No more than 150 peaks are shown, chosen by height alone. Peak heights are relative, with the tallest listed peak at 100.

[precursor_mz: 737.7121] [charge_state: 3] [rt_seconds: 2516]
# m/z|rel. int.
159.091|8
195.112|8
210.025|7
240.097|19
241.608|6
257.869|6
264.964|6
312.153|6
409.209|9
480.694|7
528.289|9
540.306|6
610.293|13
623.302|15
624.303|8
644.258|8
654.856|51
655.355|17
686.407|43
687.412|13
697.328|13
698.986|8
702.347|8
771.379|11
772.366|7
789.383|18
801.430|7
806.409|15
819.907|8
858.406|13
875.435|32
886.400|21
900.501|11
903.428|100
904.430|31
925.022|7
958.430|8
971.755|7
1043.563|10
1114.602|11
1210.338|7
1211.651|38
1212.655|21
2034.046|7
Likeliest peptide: RVNSASSSNPPAE(me)VDPDTILK - high, 90%
Theoretical neutral mass: 2210.1179 Da
Matched intensity: 75%
Source protein: Polymerase delta-interacting protein 3 (POLDIP3, Q9BY77)
Residues: 380-400
Protein's organism: Homo sapiens
Precursor neutral mass: 2210.114 Da
Residues the ladder does not order: R1-A5, P16-K21
Assignments:
y6: 686.407
y7: 801.430
y8: 900.501
y9: 1043.563
y10: 1114.602
y11: 1211.651
y12(2+): 654.856
b5: 528.289
b7: 702.347
b8: 789.383
b9: 903.428
b8-H2O: 771.379
b8-NH3: 772.366
b9-NH3: 886.400
a9: 875.435
PP internal: 195.112
PAE(me) internal: 312.153
PPAE(me) internal: 409.209
PDTIL internal: 540.306
PPAE(me)VD internal: 623.302
PPAE(me)VD internal isotope: 624.303
y12(2+) isotope: 655.355
y6 isotope: 687.412
b9 isotope: 904.430
y11 isotope: 1212.655

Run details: The origin of the sample is Homo sapiens. Enzyme: trypsin. Measured on Q Exactive HF (HCD).